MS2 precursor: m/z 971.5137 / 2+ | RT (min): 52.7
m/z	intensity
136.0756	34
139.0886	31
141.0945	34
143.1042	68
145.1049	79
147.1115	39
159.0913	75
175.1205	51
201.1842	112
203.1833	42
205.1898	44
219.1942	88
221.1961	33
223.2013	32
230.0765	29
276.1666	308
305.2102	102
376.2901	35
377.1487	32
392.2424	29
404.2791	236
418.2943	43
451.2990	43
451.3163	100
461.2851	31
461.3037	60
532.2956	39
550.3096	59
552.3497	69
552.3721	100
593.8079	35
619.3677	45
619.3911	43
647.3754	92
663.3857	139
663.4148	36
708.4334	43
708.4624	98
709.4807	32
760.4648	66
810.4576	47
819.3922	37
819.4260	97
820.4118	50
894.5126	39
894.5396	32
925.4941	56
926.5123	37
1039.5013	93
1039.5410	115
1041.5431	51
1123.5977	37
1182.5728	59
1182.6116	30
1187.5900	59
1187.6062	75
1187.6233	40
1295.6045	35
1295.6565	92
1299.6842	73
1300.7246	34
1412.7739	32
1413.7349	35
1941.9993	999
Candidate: [iTRAQ8plex]-VGWIFTDLVSEDTR, probability 99%
Modifications: an iTRAQ 8-plex tag on the N-terminus
Elemental formula: C81[13C]7H136N21[15N]O27
Explained intensity: 27%
Bonds covered: 7 of 13
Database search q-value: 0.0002
Source protein: NPL4 homolog, ubiquitin recognition factor (NPLOC4, A0ABI7ZIV0)
Location: 378-391
Neutral mass: 1941.013 Da
Fragment matches: Imm-W (159.0913), y1 (175.1205), y2 (276.1666), cleaved tag (305.2102), a1 (376.2901), b1 (404.2791), b2 (461.3037), a3 (619.3911), b3 (647.3754), b4 (760.4648), y7 (819.4260), b7 (1123.5977), y10 (1182.5728), y11 (1295.6565)
Likely co-fragmented peptide: [iTRAQ8plex]-SGTIFDNFLITNDEAYAEEFGNETWGVTK[iTRAQ8plex] (4+), giving y1 (451.3163), y5 (894.5396), b6 (925.4941), b7 (1039.5410), b9 (1299.6842), b10 (1412.7739)

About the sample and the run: This sample is of Felis catus origin. Conditions of this sample: time: 7 days post-infection. For digestion, trypsin was used. The spectra were recorded on TripleTOF 5600.